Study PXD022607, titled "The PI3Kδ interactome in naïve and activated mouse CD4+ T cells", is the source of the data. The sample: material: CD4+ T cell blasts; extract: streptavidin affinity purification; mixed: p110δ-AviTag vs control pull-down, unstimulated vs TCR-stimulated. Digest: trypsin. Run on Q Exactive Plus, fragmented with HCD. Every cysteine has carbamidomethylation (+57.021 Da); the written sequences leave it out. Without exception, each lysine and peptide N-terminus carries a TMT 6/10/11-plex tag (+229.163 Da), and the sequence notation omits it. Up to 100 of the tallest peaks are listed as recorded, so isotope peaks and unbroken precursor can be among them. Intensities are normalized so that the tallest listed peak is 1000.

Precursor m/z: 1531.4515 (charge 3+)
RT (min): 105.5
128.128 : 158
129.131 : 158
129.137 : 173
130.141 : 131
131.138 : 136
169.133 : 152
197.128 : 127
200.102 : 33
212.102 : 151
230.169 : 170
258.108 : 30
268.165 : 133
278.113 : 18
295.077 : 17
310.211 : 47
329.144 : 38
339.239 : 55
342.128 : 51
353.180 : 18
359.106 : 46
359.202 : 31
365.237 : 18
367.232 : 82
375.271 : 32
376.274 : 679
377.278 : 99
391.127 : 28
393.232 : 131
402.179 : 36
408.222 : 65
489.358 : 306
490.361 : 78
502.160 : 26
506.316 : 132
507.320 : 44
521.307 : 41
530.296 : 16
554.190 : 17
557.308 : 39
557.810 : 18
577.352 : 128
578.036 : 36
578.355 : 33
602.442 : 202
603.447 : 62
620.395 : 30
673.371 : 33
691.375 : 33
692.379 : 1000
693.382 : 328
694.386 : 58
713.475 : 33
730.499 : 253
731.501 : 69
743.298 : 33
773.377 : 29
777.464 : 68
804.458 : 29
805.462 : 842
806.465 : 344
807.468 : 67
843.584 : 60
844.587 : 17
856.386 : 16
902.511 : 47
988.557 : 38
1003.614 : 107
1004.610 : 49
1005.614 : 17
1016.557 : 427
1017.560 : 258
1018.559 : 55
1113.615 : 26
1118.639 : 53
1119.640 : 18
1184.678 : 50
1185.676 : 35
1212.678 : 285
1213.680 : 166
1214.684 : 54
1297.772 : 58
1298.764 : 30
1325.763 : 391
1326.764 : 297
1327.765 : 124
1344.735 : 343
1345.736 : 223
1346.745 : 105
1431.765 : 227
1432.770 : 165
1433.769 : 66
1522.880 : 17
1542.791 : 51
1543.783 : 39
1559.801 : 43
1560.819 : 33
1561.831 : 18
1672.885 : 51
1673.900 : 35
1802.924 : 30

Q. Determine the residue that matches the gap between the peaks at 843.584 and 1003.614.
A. The gap is 160.030, which matches cysteine (C) with carbamidomethylation, residue mass 160.031.

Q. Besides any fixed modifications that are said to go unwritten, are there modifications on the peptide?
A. Yes - oxidation on M18 and oxidation on M19.

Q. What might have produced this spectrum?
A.
* YLADLPNPVIPVAVYNEM(ox)M(ox)SLAQELQSPEDCIQLLK: 99%

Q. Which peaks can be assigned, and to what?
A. 376.274 (y1); 489.358 (y2); 602.442 (y3); 730.499 (y4); 843.584 (y5); 1003.614 (y6); 1118.639 (y7); 1344.735 (y9); 1431.765 (y10); 393.232 (b1); 506.316 (b2); 577.352 (b3); 692.379 (b4); 805.462 (b5); 902.511 (b6); 1016.557 (b7); 1113.615 (b8); 1212.678 (b9); 1325.763 (b10); 713.475 (y4-NH3); 1542.791 (y11-NH3); 365.237 (a1); 777.464 (a5); 988.557 (a7); 1184.678 (a9); 1297.772 (a10); 169.133 (int PV-CO); 197.128 (int PV); 200.102 (int AQ); 212.102 (int PN); 258.108 (int QE); 268.165 (int PVA); 278.113 (int YN); 295.077 (int M(ox)M(ox)); 310.211 (int PVI); 329.144 (int AQE); 342.128 (int PED); 367.232 (int PVAV); 391.127 (int NEM(ox)); 402.179 (int CIQ); 408.222 (int PNPV); 502.160 (int PEDC); 521.307 (int PNPVI); 530.296 (int PVAVY); 554.190 (int YNEM(ox)); 743.298 (int PEDCIQ); 230.169 (cleaved tag); 128.128 (tag reporter); 129.131 (tag reporter); 129.137 (tag reporter); 130.141 (tag reporter); 131.138 (tag reporter); 377.278 (y1 iso1); 490.361 (y2 iso1); 507.320 (b2 iso1); 578.355 (b3 iso1); 603.447 (y3 iso1); 693.382 (b4 iso1); 694.386 (b4 iso2); 731.501 (y4 iso1); 806.465 (b5 iso1); 807.468 (b5 iso2); 844.587 (y5 iso1); 1004.610 (y6 iso1); 1005.614 (y6 iso2); 1017.560 (b7 iso1); 1018.559 (b7 iso2); 1119.640 (y7 iso1); 1185.676 (a9 iso1); 1213.680 (b9 iso1); 1214.684 (b9 iso2); 1298.764 (a10 iso1); 1326.764 (b10 iso1); 1327.765 (b10 iso2); 1345.736 (y9 iso1); 1346.745 (y9 iso2); 1432.770 (y10 iso1); 1433.769 (y10 iso2); 1543.783 (y11-NH3 iso1)

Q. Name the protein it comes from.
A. Phosphatidylinositol 3-kinase regulatory subunit alpha (Pik3r1, P26450), residues 189 to 224.

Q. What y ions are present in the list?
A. y1, y2, y3, y4, y5, y6, y7, y9 and y10.

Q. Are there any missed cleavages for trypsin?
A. None.

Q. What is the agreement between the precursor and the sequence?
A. By calculation the m/z is 1531.4629, which means an error of -7.5 ppm.